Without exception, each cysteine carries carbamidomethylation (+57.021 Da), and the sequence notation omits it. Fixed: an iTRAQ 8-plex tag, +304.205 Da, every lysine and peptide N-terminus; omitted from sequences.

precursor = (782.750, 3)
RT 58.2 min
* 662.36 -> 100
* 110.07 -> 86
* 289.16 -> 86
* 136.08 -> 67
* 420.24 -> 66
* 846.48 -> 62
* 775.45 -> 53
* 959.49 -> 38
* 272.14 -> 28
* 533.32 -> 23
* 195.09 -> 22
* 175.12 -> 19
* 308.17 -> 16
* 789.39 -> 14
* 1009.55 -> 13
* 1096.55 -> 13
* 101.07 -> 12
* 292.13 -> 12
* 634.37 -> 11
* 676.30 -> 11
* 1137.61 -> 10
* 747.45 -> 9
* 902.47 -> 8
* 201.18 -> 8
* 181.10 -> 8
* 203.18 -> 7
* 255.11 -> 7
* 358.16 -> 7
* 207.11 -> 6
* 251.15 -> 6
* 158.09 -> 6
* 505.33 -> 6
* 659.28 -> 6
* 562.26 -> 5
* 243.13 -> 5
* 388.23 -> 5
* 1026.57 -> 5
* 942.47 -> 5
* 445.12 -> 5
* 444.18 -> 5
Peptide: DLELAYQLHGLLNTGDNR - high, 99%
Molecular formula: C95[13C]7H164N29[15N]O33
Intensity explained: 93%
Cleavages seen: 15 of 17
Observed mass: 2345.228 Da
Assignments: {"y(1)+ +R": 175.12, "y(2)+ +N": 289.16, "y(5)+ +TGD": 562.26, "y(6)+ +N": 676.30, "y(7)+ +L": 789.39, "y(8)+ +L": 902.47, "y(9)+ +G": 959.49, "y(10)+ +H": 1096.55, "b(1)+ +D": 420.24, "b(2)+ +L": 533.32, "b(3)+ +E": 662.36, "b(4)+ +L": 775.45, "b(5)+ +A": 846.48, "b(6)+ +Y": 1009.55, "b(7)+ +Q": 1137.61, "y(1)-NH3+": 158.09, "y(2)-NH3+": 272.14, "y(4)-NH3+": 444.18, "y(6)-NH3+": 659.28, "y(9)-NH3+": 942.47, "a(2)+": 505.33, "a(3)+": 634.37, "a(4)+": 747.45, "int. HG": 195.09, "int. LE": 243.13, "int. LH": 251.15, "int. YQ": 292.13, "int. LHG": 308.17, "imm Q": 101.07, "imm H": 110.07, "imm Y": 136.08}

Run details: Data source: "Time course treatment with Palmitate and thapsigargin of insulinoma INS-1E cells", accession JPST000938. Species of origin: Rattus rattus. Experimental condition: material: INS-1E insulinoma cells; strain: INS-1E. enzyme=trypsin. How were the spectra acquired? On LTQ Orbitrap Velos, using HCD.